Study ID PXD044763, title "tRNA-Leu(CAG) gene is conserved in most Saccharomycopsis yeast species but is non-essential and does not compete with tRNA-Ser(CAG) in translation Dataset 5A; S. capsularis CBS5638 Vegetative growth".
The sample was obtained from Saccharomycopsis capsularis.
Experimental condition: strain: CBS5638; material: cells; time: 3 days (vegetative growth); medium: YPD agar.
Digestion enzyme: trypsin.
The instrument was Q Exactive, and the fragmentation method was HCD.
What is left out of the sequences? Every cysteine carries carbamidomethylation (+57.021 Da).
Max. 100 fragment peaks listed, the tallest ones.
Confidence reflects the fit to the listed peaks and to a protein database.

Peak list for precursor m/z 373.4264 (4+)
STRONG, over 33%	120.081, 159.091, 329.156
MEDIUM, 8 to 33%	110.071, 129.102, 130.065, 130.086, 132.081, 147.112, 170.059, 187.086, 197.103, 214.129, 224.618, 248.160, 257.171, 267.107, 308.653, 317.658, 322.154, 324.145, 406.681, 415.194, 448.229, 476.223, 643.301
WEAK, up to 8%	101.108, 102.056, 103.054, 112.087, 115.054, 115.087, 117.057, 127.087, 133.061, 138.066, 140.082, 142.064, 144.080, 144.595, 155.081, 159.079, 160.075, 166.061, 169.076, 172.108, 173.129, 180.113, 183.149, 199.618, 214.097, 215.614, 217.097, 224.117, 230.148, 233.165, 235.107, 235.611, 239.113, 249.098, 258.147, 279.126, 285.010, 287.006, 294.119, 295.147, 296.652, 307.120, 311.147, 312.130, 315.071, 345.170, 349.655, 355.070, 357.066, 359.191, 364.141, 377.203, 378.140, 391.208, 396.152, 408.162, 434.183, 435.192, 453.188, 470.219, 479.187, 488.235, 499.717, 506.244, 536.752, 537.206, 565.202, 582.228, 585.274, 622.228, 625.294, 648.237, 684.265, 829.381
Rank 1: GRDFWWHEETK
Confidence in the match: near certain
PTMs: none | Chemical formula: C69H91N19O19 | Theoretical neutral mass: 1489.6739 Da | Bonds covered: 9 of 10 | Measured neutral mass: 1489.676 Da | Order not fixed by the main ion series: G1-R2
Fragment matches: imm. K at 101.108, imm. E at 102.056, imm. H at 110.071, imm. R-NH3 at 112.087, imm. F at 120.081, y1-H2O at 129.102, y1-NH3 at 130.086, y1 at 147.112, imm. W at 159.091, b2-NH3 at 197.103, b2 at 214.129, y2-H2O at 230.148, internal HE-CO at 239.113, y2 at 248.160, internal HE-H2O at 249.098, internal HE at 267.107, b3-H2O at 311.147, b3-NH3 at 312.130, y5++ at 322.154, internal WH at 324.145, b3 at 329.156, y3-H2O at 359.191, y3 at 377.203, internal HEE-H2O at 378.140, internal HEE at 396.152, y6-NH3++ at 406.681, y6++ at 415.194, a4 at 448.229, internal WHE at 453.188, b4 at 476.223, y4-H2O at 488.235, y7-NH3++ at 499.717, y4 at 506.244, internal WHEE at 582.228, y5-H2O at 625.294, y5 at 643.301, y6 at 829.381